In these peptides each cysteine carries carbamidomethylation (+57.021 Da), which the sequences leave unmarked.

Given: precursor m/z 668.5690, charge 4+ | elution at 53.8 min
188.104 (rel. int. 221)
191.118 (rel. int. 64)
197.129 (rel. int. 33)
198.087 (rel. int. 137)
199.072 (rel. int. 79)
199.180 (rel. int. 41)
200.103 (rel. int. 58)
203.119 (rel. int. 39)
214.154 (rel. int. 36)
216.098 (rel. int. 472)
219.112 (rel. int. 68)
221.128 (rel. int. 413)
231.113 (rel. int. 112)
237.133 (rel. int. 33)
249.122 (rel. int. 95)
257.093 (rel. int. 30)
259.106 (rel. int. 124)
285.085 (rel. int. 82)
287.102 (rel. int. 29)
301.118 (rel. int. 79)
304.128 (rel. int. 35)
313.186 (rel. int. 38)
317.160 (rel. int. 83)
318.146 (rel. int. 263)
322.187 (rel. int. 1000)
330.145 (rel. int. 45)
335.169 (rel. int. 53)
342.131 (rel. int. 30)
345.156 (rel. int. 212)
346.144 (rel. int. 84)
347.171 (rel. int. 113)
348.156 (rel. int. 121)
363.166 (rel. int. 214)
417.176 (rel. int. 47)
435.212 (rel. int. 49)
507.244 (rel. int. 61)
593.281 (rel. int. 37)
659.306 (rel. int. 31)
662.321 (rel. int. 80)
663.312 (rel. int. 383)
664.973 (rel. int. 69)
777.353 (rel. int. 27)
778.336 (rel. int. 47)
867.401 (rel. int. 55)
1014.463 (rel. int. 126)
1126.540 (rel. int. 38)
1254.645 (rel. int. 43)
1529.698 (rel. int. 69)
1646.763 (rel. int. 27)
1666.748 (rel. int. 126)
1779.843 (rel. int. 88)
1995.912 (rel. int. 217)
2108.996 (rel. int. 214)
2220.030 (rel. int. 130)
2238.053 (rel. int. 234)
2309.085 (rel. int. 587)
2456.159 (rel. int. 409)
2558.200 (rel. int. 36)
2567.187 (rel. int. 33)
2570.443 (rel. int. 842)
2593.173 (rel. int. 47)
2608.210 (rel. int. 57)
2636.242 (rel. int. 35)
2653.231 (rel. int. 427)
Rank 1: NTFAQ[Deamidated]LSELHCDKLHVDPENFR - 0.80 / NTFAQLSELHCDKLHVDPENFR at M+1 - 0.05 / NTFAQLSELHCDKLHVDPEN[Deamidated]FR - 0.05
Ions assigned for the leading candidate:
  322.187 y2
  662.321 y5
  777.353 y6
  507.244 y8++
  1126.540 y9
  1254.645 y10
  1529.698 y12
  1666.748 y13
  1779.843 y14
  1995.912 y16
  2108.996 y17
  2238.053 y18
  2309.085 y19
  2456.159 y20
  216.098 b2
  363.166 b3
  2220.030 y18-H2O
  198.087 b2-H2O
  199.072 b2-NH3
  345.156 b3-H2O
  346.144 b3-NH3
  417.176 b4-NH3
  659.306 b6-NH3
  188.104 a2
  335.169 a3
  191.118 internal FA-CO
  219.112 internal FA
  221.128 internal TF-CO
  231.113 internal TF-H2O
  237.133 internal HV
  249.122 internal TF
  348.156 internal FAQ[Deamidated]

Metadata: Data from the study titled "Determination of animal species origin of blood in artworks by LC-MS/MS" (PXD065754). The sample: extract: tryptic peptide digest. Digestion was done with trypsin. Instrument = timsTOF HT.